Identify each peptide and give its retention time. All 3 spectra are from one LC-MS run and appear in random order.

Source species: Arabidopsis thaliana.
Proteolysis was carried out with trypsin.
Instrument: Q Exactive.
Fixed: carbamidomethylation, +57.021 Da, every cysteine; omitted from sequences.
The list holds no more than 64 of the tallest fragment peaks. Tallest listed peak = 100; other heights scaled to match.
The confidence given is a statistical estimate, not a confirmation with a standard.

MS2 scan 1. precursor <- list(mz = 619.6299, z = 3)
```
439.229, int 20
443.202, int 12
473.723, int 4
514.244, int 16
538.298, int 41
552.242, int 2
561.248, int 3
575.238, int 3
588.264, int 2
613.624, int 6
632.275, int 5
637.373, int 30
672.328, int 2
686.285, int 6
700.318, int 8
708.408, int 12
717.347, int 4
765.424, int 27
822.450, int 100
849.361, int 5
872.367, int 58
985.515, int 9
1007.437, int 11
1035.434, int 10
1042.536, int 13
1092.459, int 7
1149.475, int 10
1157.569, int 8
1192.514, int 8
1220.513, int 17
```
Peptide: GRNDAWDGYGGAVVYTR
Confidence in the match: firm, 99%
Marked peaks: 439.229 -> y3 | 538.298 -> y4 | 637.373 -> y5 | 708.408 -> y6 | 765.424 -> y7 | 822.450 -> y8 | 985.515 -> y9 | 1042.536 -> y10 | 1157.569 -> y11 | 672.328 -> y12^2 | 443.202 -> b4 | 514.244 -> b5 | 700.318 -> b6 | 872.367 -> b8 | 1035.434 -> b9 | 1092.459 -> b10 | 1149.475 -> b11 | 575.238 -> b11^2 | 1220.513 -> b12 | 1007.437 -> a9 | 1192.514 -> a12 | 613.624 -> precursor-18^3
Recorded at 31.7 min

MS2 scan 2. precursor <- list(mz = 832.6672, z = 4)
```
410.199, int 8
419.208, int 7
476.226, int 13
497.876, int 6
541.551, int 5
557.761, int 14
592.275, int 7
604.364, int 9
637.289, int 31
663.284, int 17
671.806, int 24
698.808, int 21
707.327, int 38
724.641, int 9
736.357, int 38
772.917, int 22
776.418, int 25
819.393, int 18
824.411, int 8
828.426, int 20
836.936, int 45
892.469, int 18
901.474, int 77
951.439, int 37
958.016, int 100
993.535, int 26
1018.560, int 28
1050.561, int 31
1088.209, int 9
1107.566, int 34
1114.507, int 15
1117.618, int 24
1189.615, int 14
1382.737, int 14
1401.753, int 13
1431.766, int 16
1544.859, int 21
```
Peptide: HHQAYVTNYNNALEQLDQAVNKGDASTVVK
Confidence in the match: firm, 99%
Marked peaks: 604.364 -> y6 | 776.418 -> y8 | 1018.560 -> y10 | 1117.618 -> y11 | 1431.766 -> y14 | 1544.859 -> y15 | 772.917 -> y15^2 | 836.936 -> y16^2 | 901.474 -> y17^2 | 958.016 -> y18^2 | 993.535 -> y19^2 | 1050.561 -> y20^2 | 1107.566 -> y21^2 | 637.289 -> b5 | 736.357 -> b6 | 419.208 -> b7^2 | 951.439 -> b8 | 476.226 -> b8^2 | 1114.507 -> b9 | 557.761 -> b9^2 | 671.806 -> b11^2 | 707.327 -> b12^2 | 828.426 -> y16-17^2 | 892.469 -> y17-18^2 | 819.393 -> b7-18 | 410.199 -> b7-18^2 | 663.284 -> b11-17^2 | 698.808 -> b12-17^2
Recorded at 34.5 min

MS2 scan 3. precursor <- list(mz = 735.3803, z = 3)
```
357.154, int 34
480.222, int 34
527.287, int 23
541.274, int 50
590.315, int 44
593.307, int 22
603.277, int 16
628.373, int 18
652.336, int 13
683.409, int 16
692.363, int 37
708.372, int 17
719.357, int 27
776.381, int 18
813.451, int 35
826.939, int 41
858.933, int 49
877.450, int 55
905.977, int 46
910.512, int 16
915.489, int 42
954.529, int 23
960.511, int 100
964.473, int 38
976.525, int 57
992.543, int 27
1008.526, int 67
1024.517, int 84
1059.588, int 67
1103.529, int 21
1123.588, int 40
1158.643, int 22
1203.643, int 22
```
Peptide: TSWLDNKHVVFGQVIEGM[+15.9949]K
Confidence in the match: firm, 99%
Marked peaks: 480.222 -> y4 | 593.307 -> y5 | 692.363 -> y6 | 877.450 -> y8 | 1024.517 -> y9 | 1123.588 -> y10 | 858.933 -> y15^2 | 915.489 -> y16^2 | 1008.526 -> y17^2 | 603.277 -> b5 | 541.274 -> b9^2 | 628.373 -> y6-64 | 813.451 -> y8-64 | 1059.588 -> y10-64 | 826.939 -> y15-64^2 | 976.525 -> y17-64^2 | 357.154 -> b3-18 | 964.473 -> b8-18
Recorded at 33.9 min